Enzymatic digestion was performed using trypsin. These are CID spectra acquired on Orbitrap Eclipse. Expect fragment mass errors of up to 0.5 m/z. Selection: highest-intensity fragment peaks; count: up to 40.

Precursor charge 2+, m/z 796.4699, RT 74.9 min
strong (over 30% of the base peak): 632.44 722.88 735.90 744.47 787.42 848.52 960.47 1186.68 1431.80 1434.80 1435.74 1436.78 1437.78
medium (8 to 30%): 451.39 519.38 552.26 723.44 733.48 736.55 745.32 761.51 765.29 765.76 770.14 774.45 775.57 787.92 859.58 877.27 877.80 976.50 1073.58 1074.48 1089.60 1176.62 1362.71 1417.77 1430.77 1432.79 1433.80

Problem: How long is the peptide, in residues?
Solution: Residues: 11.

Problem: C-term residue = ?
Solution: R (arginine).

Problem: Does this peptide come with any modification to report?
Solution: Modified: yes (a TMTpro tag on the N-terminus).

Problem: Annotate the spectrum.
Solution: y6 = 744.47, y7 +D = 859.58, y8 +T = 960.47, y9 +L = 1073.58, y10 +L = 1186.68, b2 +(+304.21)-TL = 519.38, b3 +L = 632.44, b4 +T = 733.48, b5 +D = 848.52, b6 +Q = 976.50, b7 +L = 1089.60, b8 +S = 1176.62, b10 +IQ = 1417.77, precursor-H2O++ = 787.42, y6 13C = 745.32, y9 13C = 1074.48

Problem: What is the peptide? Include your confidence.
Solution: (+304.21)-TLLTDQLSIQR
Match probability: 99%
Not ruled out: none in contention

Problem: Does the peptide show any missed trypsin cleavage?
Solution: There are none.

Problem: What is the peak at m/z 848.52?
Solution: It is b5 at m/z 848.52: the first 5 residues (TLLTD), charge 1+.

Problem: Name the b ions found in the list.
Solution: b2, b3, b4, b5, b6, b7, b8 and b10.

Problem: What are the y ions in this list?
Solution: y6, y7, y8, y9 and y10.